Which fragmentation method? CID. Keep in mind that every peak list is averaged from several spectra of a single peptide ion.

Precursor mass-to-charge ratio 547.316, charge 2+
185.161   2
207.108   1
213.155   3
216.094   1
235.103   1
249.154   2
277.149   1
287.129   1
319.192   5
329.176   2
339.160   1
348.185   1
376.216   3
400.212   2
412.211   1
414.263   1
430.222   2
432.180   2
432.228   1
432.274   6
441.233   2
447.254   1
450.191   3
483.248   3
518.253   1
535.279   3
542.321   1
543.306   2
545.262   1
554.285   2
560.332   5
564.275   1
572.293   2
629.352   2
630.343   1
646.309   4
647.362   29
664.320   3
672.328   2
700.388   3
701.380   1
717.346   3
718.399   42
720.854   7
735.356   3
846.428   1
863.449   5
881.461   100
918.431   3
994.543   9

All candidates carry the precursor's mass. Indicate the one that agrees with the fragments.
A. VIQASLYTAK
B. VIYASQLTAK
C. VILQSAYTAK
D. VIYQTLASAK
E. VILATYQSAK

Final answer: B, VIYASQLTAK. Matched fragment ions of the b and y series: 5 for A, 11 for B, 6 for C, 6 for D and 4 for E.

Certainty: 99%
Marked peaks:
a(2)	185.161
internal YA-CO	207.108
b(2)	213.155
internal SQ	216.094
internal YA	235.103
internal IY-CO	249.154
internal IY	277.149
internal ASQ	287.129
y(3)	319.192
internal SQL	329.176
internal IYA	348.185
b(3)	376.216
internal ASQL	400.212
y(4)-H2O	414.263
internal SQLT	430.222
y(8)-H2O^2	432.228
y(4)	432.274
y(8)^2	441.233
b(4)	447.254
internal YASQ	450.191
y(5)-H2O	542.321
y(5)-NH3	543.306
y(5)	560.332
y(6)-H2O	629.352
y(6)-NH3	630.343
y(6)	647.362
y(7)-H2O	700.388
y(7)-H2O iso1	701.380
y(7)	718.399
y(8)-H2O	863.449
y(8)	881.461
y(9)	994.543